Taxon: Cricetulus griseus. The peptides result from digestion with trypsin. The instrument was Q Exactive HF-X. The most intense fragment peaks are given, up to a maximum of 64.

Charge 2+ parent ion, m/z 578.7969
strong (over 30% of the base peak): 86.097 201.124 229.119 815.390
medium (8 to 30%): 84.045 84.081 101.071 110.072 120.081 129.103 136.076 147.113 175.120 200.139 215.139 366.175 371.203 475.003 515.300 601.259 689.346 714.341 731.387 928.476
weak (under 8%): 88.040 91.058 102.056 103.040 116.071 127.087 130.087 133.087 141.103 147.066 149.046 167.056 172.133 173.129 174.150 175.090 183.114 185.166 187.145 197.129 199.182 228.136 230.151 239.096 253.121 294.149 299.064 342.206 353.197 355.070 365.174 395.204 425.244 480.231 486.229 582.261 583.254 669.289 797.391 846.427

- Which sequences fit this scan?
  DLITIDN(deam)HSK [very strong, 99%]

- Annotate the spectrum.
  147.113 [y1]; 371.203 [y3]; 486.229 [y4]; 601.259 [y5]; 714.341 [y6]; 815.390 [y7]; 928.476 [y8]; 229.119 [b2]; 342.206 [b3]; 129.103 [y1-H2O]; 130.087 [y1-NH3]; 353.197 [y3-H2O]; 583.254 [y5-H2O]; 425.244 [b4-H2O]; 88.040 [a1]; 201.124 [a2]; 187.145 [int. IT-CO]; 197.129 [int. IT-H2O]; 215.139 [int. IT]; 84.081 [immonium K-NH3]; 86.097 [immonium L/I]; 110.072 [immonium H]